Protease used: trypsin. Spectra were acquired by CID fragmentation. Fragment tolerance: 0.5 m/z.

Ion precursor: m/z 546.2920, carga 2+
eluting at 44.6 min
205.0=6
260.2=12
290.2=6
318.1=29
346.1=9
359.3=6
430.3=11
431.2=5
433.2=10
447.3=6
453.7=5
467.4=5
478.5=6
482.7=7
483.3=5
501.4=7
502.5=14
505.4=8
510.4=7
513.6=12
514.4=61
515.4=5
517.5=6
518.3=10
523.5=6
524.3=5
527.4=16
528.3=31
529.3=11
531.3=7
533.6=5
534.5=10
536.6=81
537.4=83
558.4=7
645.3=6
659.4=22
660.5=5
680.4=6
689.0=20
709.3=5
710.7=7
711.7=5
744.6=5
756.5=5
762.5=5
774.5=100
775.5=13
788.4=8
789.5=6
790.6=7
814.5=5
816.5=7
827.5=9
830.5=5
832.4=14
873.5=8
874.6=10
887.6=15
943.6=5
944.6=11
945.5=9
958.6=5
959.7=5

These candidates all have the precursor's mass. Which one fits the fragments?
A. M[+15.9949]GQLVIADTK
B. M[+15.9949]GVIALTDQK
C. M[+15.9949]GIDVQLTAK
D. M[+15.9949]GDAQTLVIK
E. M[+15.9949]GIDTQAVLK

Select E (M[+15.9949]GIDTQAVLK).

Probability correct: 99%
Annotation: 260.2 is y2, 359.3 is y3, 430.3 is y4, 558.4 is y5, 659.4 is y6, 774.5 is y7, 887.6 is y8, 944.6 is y9, 205.0 is b2, 318.1 is b3, 433.2 is b4, 832.4 is b8, 945.5 is b9, 756.5 is y7-H2O, 645.3 is b6-NH3, 814.5 is b8-H2O, 290.2 is a3, 537.4 is p-H2O(2+), 660.5 is y6 13C, 775.5 is y7 13C